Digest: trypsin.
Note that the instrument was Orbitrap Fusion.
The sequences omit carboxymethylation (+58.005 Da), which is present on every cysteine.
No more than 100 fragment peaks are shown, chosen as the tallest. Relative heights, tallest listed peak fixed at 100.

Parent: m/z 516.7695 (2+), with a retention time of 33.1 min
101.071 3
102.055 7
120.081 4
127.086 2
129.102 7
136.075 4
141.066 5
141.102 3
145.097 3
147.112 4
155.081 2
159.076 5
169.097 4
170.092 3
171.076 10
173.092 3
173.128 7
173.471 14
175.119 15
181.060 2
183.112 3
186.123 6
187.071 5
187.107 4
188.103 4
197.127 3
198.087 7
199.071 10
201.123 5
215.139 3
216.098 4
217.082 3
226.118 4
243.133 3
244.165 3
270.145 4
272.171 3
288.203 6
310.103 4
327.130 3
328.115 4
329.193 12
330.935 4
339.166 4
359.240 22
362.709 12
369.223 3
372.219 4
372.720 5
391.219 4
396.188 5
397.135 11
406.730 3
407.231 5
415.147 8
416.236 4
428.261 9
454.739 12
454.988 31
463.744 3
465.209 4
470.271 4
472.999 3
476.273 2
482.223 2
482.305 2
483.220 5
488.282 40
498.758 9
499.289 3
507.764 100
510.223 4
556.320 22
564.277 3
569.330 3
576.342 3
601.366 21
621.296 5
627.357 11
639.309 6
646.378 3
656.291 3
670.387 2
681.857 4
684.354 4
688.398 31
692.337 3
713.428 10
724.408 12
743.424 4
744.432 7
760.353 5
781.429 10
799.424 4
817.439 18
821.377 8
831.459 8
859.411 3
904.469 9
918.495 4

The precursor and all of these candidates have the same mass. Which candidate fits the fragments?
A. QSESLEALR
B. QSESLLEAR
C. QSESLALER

Answer: A
The number of matched b and y ions is 9 for A, 7 for B and 7 for C.

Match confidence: 99%
Explained peaks:
175.119 → y(1)
288.203 → y(2)
359.240 → y(3)
488.282 → y(4)
601.366 → y(5)
688.398 → y(6)
817.439 → y(7)
904.469 → y(8)
216.098 → b(2)
470.271 → y(4)-H2O
670.387 → y(6)-H2O
799.424 → y(7)-H2O
198.087 → b(2)-H2O
199.071 → b(2)-NH3
327.130 → b(3)-H2O
328.115 → b(3)-NH3
415.147 → b(4)-NH3
656.291 → b(6)-H2O
101.071 → a(1)
188.103 → a(2)
507.764 → p-H2O²⁺
173.128 → internal-SL-CO
183.112 → internal-SL-H2O
201.123 → internal-SL
215.139 → internal-LE-CO
217.082 → internal-SE
243.133 → internal-LE
102.055 → imm E